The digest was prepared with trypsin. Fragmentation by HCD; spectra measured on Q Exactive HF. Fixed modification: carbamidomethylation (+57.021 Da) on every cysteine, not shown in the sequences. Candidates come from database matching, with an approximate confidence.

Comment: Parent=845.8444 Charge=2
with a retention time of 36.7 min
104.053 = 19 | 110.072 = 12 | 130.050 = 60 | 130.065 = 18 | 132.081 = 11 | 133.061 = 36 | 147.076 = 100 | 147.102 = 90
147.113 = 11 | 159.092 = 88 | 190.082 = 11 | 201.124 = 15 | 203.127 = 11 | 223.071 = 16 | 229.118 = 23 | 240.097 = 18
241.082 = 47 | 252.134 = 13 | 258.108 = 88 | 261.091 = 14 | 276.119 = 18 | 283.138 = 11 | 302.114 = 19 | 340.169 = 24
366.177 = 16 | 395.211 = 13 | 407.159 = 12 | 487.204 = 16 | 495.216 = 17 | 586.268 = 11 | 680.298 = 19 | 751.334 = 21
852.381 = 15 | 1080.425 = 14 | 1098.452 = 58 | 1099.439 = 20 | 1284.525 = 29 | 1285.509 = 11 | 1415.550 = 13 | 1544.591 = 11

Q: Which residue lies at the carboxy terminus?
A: Glutamine [Q].

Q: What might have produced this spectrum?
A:
* EVHEGQATMDWMEQ - very strong

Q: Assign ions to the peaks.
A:
mz,ion
104.053,immonium M
110.072,immonium H
130.050,y1-NH3
147.076,y1
159.092,immonium W
201.124,a2
229.118,b2
258.108,y2-H2O
261.091,internal ME
276.119,y2
302.114,internal DW
366.177,b3
407.159,y3
495.216,b4
680.298,b6
751.334,b7
852.381,b8
1080.425,b10-H2O
1098.452,b10
1284.525,b11
1415.550,b12
1544.591,b13

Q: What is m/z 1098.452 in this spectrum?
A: The ion at m/z 1098.452 is b10, corresponding to the first 10 residues (EVHEGQATMD), charge 1+.